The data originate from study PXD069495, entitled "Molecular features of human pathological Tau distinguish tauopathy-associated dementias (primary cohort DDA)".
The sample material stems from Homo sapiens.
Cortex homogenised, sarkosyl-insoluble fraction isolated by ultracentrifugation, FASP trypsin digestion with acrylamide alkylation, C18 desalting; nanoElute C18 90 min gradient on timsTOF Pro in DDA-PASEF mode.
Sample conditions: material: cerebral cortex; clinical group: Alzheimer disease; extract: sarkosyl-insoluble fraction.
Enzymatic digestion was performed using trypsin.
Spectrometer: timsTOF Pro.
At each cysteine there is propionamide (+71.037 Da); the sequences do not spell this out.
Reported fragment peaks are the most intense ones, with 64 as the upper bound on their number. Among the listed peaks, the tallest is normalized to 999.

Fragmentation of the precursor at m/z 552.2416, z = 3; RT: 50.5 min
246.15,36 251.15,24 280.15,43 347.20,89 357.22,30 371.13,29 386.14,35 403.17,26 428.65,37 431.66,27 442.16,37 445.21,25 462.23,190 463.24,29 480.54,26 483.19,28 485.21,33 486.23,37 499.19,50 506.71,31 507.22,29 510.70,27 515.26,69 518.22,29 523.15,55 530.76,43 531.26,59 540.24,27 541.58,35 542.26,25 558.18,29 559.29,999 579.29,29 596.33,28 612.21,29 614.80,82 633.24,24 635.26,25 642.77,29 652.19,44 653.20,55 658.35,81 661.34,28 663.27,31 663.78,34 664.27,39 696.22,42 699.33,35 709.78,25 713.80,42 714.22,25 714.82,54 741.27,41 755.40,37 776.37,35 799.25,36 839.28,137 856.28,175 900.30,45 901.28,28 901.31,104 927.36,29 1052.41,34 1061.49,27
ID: NAVTQEFGPVPDTAR with an iron(III) ion in place of three protons (+52.911 Da) (unlocalised) (90%)
From protein: Aconitate hydratase, mitochondrial (ACO2, Q99798) | Residues: 634-648 | Species: Homo sapiens | Precursor neutral mass: 1653.703 Da
Peak labels: y5 at 559.29 | y4 at 462.23 | y3 at 347.20 | y6 at 658.35 | b8 at 900.30 | y5++ at 280.15 | b6 at 696.22 | y7 at 755.40 | y2 at 246.15 | y4-NH3 at 445.21 | y5-NH3 at 542.26 | y11++ at 635.26